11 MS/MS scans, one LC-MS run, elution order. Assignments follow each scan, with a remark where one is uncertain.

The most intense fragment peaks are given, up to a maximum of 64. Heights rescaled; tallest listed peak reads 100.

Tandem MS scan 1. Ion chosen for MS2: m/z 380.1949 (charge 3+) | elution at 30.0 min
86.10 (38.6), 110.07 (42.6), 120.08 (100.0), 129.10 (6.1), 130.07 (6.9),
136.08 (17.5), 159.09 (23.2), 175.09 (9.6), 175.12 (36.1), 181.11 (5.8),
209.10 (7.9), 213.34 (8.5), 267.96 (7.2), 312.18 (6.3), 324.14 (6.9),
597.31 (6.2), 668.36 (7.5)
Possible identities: {"FWHAVWHR": "probable"}
Monoisotopic mass: 1137.5621 Da | Precursor error: +0.7 ppm | Intensity explained: 70% | Bonds covered: 3 of 7 | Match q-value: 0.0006
Fragment assignments: 110.07 is H immonium, 120.08 is F immonium, 159.09 is W immonium, 175.12 is y1, 181.11 is int. HA-CO, 209.10 is int. HA, 312.18 is y2, 324.14 is int. WH, 668.36 is y5

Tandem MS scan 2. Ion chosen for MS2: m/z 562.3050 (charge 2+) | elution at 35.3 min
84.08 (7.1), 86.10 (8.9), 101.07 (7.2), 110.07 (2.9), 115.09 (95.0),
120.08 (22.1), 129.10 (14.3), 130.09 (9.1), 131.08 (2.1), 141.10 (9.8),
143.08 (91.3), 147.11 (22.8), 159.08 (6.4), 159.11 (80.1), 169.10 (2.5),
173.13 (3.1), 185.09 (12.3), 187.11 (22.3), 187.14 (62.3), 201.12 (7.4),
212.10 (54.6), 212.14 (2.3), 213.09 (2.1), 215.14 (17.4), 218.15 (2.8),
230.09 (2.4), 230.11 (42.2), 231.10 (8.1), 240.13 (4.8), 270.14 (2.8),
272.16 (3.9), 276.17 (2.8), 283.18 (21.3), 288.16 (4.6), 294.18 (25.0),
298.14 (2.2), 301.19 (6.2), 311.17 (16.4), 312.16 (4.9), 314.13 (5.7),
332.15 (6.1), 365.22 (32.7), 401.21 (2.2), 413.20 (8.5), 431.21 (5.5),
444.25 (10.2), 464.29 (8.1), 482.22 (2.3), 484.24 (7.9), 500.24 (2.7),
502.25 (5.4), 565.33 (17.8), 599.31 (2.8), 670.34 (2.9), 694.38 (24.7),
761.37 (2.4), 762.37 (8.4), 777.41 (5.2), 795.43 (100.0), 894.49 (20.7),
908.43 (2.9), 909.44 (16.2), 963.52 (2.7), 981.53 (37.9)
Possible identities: {"AASVTETVAFK": "secure"}
Monoisotopic mass: 1122.5921 Da | Precursor error: +3.0 ppm | Intensity explained: 77% | Bonds covered: 9 of 10 | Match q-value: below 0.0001
Fragment assignments: 84.08 is K-NH3 immonium, 115.09 is a2, 120.08 is F immonium, 129.10 is y1-H2O, 130.09 is y1-NH3, 131.08 is int. AS-CO, 143.08 is b2, 147.11 is y1, 159.08 is int. AS, 159.11 is int. SV-CO, 169.10 is int. SV-H2O, 173.13 is int. VT-CO, 187.11 is int. SV, 201.12 is int. VT, 212.10 is b3-H2O, 213.09 is int. TE-H2O, 230.11 is b3, 231.10 is int. TE, 270.14 is int. SVT-H2O, 272.16 is int. TVA, 276.17 is y2-H2O, 288.16 is int. SVT, 294.18 is y2, 311.17 is b4-H2O, 314.13 is int. TET-H2O, 332.15 is int. TET, 365.22 is y3, 401.21 is int. ETVA, 431.21 is int. VTET, 464.29 is y4, 565.33 is y5, 694.38 is y6, 777.41 is y7-H2O, 795.43 is y7, 894.49 is y8, 963.52 is y9-H2O, 981.53 is y9

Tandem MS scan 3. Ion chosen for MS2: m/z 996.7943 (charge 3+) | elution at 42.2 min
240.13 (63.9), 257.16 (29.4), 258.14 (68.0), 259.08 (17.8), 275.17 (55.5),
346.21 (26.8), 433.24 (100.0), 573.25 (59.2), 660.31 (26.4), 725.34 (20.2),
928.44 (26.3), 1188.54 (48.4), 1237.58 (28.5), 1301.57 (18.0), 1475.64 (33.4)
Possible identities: {"(+42.01)-SM(+15.99)LNRPASGTDTGEIVASM(+15.99)RDYESAQK": "probable"}
Monoisotopic mass: 2987.3601 Da | Precursor error: +0.3 ppm | Intensity explained: 76% | Bonds covered: 8 of 26 | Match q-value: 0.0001
Fragment assignments: 257.16 is y2-H2O, 258.14 is y2-NH3, 259.08 is b2-H2O, 275.17 is y2, 346.21 is y3, 433.24 is y4, 660.31 is b5, 725.34 is y6, 1188.54 is b11, 1237.58 is y11-CH4SO, 1301.57 is y11, 1475.64 is b14

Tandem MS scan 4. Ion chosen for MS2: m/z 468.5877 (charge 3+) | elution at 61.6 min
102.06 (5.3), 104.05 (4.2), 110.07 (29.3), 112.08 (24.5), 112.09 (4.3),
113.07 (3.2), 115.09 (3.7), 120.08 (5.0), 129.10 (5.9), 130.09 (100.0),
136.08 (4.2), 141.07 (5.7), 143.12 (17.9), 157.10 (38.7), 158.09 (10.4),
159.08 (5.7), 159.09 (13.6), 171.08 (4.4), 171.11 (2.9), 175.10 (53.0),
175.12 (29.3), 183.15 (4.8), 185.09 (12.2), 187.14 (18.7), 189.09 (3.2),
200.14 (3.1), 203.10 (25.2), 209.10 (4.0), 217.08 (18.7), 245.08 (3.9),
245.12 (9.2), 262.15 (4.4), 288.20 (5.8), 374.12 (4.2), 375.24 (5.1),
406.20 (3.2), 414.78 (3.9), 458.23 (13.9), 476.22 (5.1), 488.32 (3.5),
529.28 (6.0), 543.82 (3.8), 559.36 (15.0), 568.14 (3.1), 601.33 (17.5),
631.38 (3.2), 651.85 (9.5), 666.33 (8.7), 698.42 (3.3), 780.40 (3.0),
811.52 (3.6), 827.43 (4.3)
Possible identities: {"TTDEELRALLSR": "secure"}
Monoisotopic mass: 1402.7416 Da | Precursor error: -0.2 ppm | Intensity explained: 37% | Bonds covered: 9 of 11 | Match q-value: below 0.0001
Fragment assignments: 102.06 is E immonium, 112.09 is R-NH3 immonium, 158.09 is y1-NH3, 175.10 is a2, 175.12 is y1, 185.09 is b2-H2O, 203.10 is b2, 245.12 is y2-NH3, 262.15 is y2, 374.12 is int. DEE, 375.24 is y3, 414.78 is y7^2, 488.32 is y4, 543.82 is y9^2, 559.36 is y5, 601.33 is y10^2, 651.85 is y11^2, 698.42 is y6-NH3, 811.52 is y7-NH3

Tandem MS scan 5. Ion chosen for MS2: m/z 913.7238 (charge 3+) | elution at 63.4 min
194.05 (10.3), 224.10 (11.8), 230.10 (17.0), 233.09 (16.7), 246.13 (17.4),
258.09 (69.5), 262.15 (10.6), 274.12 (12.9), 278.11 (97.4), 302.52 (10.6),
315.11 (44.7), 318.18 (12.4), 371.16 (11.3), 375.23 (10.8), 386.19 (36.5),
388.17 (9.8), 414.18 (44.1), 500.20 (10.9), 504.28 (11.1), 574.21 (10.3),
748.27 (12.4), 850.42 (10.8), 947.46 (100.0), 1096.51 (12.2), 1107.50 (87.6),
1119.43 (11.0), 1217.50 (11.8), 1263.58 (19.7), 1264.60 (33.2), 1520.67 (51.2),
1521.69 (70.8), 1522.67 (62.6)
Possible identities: {"C(+57.02)LNC(+57.02)AEGPTDVPC(+57.02)GTC(+57.02)PSC(+57.02)VELSR": "probable"}
Monoisotopic mass: 2738.1227 Da | Precursor error: +9.8 ppm | Intensity explained: 48% | Bonds covered: 10 of 23 | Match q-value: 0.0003
Fragment assignments: 246.13 is a2, 262.15 is y2, 274.12 is b2, 315.11 is int. PC(+57.02)G, 371.16 is int. GPTD, 375.23 is y3, 388.17 is b3, 414.18 is int. VPC(+57.02)G, 504.28 is y4, 748.27 is b6, 850.42 is y7, 947.46 is y8, 1107.50 is y9, 1217.50 is b11, 1522.67 is y13

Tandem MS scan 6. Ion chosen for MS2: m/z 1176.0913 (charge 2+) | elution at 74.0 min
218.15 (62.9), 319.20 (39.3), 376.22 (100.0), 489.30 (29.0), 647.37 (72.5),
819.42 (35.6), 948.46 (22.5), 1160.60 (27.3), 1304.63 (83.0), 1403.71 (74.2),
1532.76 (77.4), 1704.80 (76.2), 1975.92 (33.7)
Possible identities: {"TNEVDRSELFIVEGDSALGTAK": "uncertain", "TNDVERSELFIVEGDSALGTAK": "uncertain"}
The evidence is split between these peptides.
Fragment assignments (top candidate): 218.15 is y2, 319.20 is y3, 376.22 is y4, 489.30 is y5, 647.37 is y7, 819.42 is y9, 948.46 is y10, 1160.60 is y12, 1304.63 is b11, 1403.71 is b12, 1532.76 is b13, 1704.80 is b15

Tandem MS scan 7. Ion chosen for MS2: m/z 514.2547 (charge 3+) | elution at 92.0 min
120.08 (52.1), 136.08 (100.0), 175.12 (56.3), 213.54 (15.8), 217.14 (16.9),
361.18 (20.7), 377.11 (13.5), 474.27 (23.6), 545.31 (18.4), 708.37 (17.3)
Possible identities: {"LMTC(+57.02)DVLYALADR": "probable"}
Monoisotopic mass: 1539.7425 Da | Precursor error: -0.2 ppm | Intensity explained: 80% | Bonds covered: 5 of 12 | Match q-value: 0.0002
Fragment assignments: 136.08 is Y immonium, 175.12 is y1, 217.14 is a2, 361.18 is y3, 377.11 is int. TC(+57.02)D, 474.27 is y4, 545.31 is y5, 708.37 is y6

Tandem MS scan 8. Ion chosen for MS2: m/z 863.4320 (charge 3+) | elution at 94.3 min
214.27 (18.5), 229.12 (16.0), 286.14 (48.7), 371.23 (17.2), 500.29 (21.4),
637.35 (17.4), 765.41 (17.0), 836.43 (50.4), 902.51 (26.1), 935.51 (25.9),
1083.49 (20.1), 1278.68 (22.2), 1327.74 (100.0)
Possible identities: {"SDWEHALMLVEGDAVVAQHPLDR": "probable"}
Monoisotopic mass: 2587.2489 Da | Precursor error: +9.7 ppm | Intensity explained: 50% | Bonds covered: 6 of 22 | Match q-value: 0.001
Fragment assignments: 286.14 is int. VEG, 500.29 is y4, 637.35 is y5, 765.41 is y6, 836.43 is y7, 935.51 is y8, 1083.49 is b9

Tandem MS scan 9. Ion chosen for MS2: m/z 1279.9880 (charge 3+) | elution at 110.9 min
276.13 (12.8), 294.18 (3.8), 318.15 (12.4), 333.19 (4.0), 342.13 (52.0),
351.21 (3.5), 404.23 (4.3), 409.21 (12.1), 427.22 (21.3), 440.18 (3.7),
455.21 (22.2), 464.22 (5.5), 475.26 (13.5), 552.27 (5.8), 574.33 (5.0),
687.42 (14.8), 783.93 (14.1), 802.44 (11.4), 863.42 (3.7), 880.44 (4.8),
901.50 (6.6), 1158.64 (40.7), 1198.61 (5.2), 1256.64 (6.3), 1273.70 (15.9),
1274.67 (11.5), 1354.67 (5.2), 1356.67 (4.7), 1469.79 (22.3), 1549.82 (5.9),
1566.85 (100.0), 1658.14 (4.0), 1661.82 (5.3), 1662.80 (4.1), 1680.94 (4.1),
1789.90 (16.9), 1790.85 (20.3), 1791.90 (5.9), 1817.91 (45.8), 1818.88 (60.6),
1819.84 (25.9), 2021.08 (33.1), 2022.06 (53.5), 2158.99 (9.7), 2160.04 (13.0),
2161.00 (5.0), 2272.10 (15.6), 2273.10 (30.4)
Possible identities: {"STFQPPRPWTASYAAGVPEDLPPVDGSLVDIVAASAR": "probable"}
Monoisotopic mass: 3836.9374 Da | Precursor error: +1.3 ppm | Intensity explained: 69% | Bonds covered: 17 of 36 | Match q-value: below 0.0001
Fragment assignments: 276.13 is int. FQ, 294.18 is int. PPV, 318.15 is b3-H2O, 333.19 is y3, 342.13 is int. PED, 351.21 is int. PPR, 404.23 is y4, 409.21 is int. PPVD, 455.21 is int. PEDL, 464.22 is b4, 475.26 is y5, 552.27 is int. PEDLP, 574.33 is y6, 687.42 is y7, 783.93 is y16^2, 802.44 is y8, 901.50 is y9, 1158.64 is y12, 1198.61 is b10, 1256.64 is y13-NH3, 1273.70 is y13, 1356.67 is b12, 1469.79 is y15, 1549.82 is y16-NH3, 1566.85 is y16, 1661.82 is b15, 1789.90 is a17, 1817.91 is b17, 2021.08 is y20, 2158.99 is b20, 2272.10 is b21, 2273.10 is b21+i

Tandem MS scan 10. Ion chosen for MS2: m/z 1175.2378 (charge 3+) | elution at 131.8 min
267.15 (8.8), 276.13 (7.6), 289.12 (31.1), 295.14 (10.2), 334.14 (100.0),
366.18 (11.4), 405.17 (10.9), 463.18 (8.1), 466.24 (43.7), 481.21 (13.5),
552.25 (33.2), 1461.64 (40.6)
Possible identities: {"DAFFAFQDAGVTDVVRPLIPEGFTYWDYQR": "uncertain"}
Fragment assignments: 267.15 is int. FF-CO, 276.13 is int. FQ, 295.14 is int. FF, 334.14 is b3, 366.18 is int. AFF, 466.24 is y3, 481.21 is b4, 552.25 is b5, 1461.64 is y11

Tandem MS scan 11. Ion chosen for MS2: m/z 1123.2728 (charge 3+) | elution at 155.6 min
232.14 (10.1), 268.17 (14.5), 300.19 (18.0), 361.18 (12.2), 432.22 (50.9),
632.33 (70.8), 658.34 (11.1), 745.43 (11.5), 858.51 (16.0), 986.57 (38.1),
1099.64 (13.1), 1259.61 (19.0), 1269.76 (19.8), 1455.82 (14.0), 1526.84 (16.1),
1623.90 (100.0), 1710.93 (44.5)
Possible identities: {"SLVQETQESSAVLATLSPAGEGLLQLISLAERG": "secure"}
Monoisotopic mass: 3366.7882 Da | Precursor error: +2.5 ppm | Intensity explained: 97% | Bonds covered: 16 of 32 | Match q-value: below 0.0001
Fragment assignments: 232.14 is y2, 300.19 is b3, 361.18 is y3, 432.22 is y4, 632.33 is y6, 658.34 is b6, 745.43 is y7, 858.51 is y8, 986.57 is y9, 1099.64 is y10, 1259.61 is b12, 1269.76 is y12, 1455.82 is y14, 1526.84 is y15, 1623.90 is y16, 1710.93 is y17

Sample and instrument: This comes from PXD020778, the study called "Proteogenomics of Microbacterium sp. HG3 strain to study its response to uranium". Taxon: Microbacterium sp. Sample details: strain: HG3. Proteins were cut into peptides with trypsin. The instrument used was Q Exactive HF.